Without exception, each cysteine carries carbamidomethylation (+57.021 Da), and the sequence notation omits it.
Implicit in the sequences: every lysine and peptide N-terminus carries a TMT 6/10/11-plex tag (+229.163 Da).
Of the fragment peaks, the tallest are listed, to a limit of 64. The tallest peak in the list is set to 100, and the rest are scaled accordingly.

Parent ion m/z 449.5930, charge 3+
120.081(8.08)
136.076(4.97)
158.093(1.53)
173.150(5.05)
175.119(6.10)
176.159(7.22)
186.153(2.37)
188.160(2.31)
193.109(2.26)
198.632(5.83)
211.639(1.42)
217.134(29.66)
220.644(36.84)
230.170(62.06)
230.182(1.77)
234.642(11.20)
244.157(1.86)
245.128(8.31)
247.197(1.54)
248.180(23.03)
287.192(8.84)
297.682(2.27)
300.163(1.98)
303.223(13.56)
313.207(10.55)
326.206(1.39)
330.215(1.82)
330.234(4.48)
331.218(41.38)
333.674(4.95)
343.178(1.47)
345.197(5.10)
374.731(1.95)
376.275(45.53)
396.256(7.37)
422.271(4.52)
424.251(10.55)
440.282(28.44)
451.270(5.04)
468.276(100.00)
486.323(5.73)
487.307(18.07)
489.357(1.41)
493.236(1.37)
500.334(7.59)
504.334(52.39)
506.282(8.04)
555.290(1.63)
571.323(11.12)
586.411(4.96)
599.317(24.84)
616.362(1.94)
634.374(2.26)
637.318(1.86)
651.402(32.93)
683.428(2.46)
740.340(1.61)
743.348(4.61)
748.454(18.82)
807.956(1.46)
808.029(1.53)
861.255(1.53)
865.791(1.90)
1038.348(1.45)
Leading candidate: THMPFQK
Reliability: secure, 99%
PTMs: only the fixed ones | Molecular formula: C56[13C]8H101N13[15N]2O14S | Calculated mass: 1345.7582 Da | Mass error: -0.8 ppm | Explained intensity: 71% | Backbone bonds with an ion: 6 of 6 | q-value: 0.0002 | Protein match: Galectin-9 (LGALS9, O00182) | Position in protein: 89-95 | Species: Homo sapiens | Measured neutral mass: 1345.757 Da | Residues whose order the peaks leave open: none
Peak labels:
* 120.081 = F immonium
* 217.134 = PF-CO internal
* 230.170 = cleaved tag
* 234.642 = b2^2
* 244.157 = y2-NH3^2
* 245.128 = PF internal
* 300.163 = b3^2
* 303.223 = a1
* 326.206 = y3^2
* 331.218 = b1
* 374.731 = y4^2
* 376.275 = y1
* 440.282 = a2
* 468.276 = b2
* 486.323 = y2-H2O
* 487.307 = y2-NH3
* 504.334 = y2
* 571.323 = a3
* 599.317 = b3
* 634.374 = y3-NH3
* 651.402 = y3
* 748.454 = y4

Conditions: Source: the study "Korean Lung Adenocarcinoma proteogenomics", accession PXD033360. Organism(s): Homo sapiens. Sample conditions: material: lung tissue; clinical group: never-smoker lung adenocarcinoma without EGFR or ALK alteration; extract: tryptic peptides, high-pH reversed-phase fraction, global proteome; fraction: 19. The sample was digested using trypsin. Mass spectrometer Q Exactive, fragmentation HCD.